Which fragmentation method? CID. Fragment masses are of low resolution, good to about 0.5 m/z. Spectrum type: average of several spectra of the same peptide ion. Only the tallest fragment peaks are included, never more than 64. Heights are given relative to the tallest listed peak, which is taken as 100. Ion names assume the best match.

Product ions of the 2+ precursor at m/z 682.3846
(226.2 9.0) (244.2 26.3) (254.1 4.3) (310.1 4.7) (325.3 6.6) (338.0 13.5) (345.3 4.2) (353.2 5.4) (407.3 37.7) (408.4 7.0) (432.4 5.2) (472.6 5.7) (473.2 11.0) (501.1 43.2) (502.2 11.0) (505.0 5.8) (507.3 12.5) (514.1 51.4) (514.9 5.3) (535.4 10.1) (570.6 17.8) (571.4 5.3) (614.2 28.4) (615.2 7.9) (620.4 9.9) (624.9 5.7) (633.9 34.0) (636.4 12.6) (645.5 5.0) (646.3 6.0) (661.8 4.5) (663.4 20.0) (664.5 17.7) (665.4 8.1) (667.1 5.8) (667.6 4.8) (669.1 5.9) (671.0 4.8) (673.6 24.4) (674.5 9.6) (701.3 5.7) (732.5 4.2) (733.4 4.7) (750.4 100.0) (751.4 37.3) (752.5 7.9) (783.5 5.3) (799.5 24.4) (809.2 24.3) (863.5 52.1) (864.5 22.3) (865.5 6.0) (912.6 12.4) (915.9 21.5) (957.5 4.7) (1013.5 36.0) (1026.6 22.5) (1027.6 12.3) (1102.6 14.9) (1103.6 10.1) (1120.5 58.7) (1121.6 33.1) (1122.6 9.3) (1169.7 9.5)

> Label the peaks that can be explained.
244.2  y2 +PK
407.3  y3 +Y
535.4  y4 +K
663.4  y5 +Q
750.4  y6 +S
863.5  y7 +L
432.4  y7++
1026.6  y8 +Y
514.1  y8++
570.6  y9++ +I
338.0  b3 +Q[-17.0265]LI
501.1  b4 +Y
614.2  b5 +L
701.3  b6 +S
957.5  b8 +QK
1120.5  b9 +Y
226.2  y2-H2O
646.3  y5-NH3
732.5  y6-H2O
733.4  y6-NH3
1102.6  b9-H2O
310.1  a3
473.2  a4
673.6  precursor-H2O++
408.4  y3 iso1
502.2  b4 iso1
615.2  b5 iso1
751.4  y6 iso1
864.5  y7 iso1
1027.6  y8 iso1
1121.6  b9 iso1

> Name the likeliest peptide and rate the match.
Q[-17.0265]LIYLSQKYPK, 0.99

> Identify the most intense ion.
Peak m/z 750.4 -> y6: the last 6 residues (SQKYPK), charge 1+.